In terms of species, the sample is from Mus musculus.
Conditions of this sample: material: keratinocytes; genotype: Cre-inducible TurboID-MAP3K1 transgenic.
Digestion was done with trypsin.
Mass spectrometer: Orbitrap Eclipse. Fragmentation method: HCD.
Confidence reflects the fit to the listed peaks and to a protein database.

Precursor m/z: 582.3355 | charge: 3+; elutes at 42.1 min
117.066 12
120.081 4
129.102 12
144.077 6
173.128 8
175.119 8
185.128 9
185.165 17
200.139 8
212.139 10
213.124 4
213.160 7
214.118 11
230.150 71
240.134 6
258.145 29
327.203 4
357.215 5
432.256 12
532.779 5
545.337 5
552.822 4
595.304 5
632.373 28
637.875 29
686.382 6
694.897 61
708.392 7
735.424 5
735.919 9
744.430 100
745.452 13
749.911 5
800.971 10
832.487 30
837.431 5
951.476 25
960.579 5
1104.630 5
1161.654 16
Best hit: (+57.02)-SLVNLGGSKSISISVAR
Match probability: 80%
Close rivals: -
Ions assigned:
117.066  a(1)
175.119  y(1)
185.165  internal-LV-CO
213.160  internal-LV
214.118  internal-VN
230.150  a(2)
240.134  b(2)-H2O
258.145  b(2)
327.203  internal-LVN
357.215  b(3)
432.256  y(4)
545.337  y(5)
552.822  y(11)++
632.373  y(6)
637.875  y(13)++
686.382  y(14)-NH3++
694.897  y(14)++
735.424  y(15)-H2O++
735.919  y(15)-NH3++
744.430  y(15)++
745.452  y(7)
800.971  y(16)++
832.487  y(8)
960.579  y(9)
1104.630  y(11)
1161.654  y(12)